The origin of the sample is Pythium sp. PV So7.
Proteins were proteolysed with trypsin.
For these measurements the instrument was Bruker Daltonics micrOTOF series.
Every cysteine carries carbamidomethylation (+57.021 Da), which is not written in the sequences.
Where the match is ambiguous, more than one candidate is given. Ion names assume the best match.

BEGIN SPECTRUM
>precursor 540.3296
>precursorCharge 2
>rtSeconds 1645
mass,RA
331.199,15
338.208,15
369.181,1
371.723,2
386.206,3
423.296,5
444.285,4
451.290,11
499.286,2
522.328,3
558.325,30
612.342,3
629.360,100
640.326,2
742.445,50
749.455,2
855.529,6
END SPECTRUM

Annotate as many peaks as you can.
331.199 y3 | 338.208 b3 | 371.723 y7++ | 386.206 int(ANIS) | 423.296 a4 | 444.285 y4 | 451.290 b4 | 522.328 b5 | 558.325 y5 | 629.360 y6 | 742.445 y7 | 749.455 b7 | 855.529 y8

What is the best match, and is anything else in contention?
{"[-17.0265]-QLLLANISPK": "very high"}

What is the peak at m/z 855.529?
The identity of the m/z 855.529 peak is y8: the last 8 residues (LLANISPK), charge 1+.

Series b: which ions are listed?
b3, b4, b5 and b7.

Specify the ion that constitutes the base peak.
Ion y6 is the peak at m/z 629.360: the last 6 residues (ANISPK), charge 1+.

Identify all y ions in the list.
y3, y4, y5, y6, y7 and y8.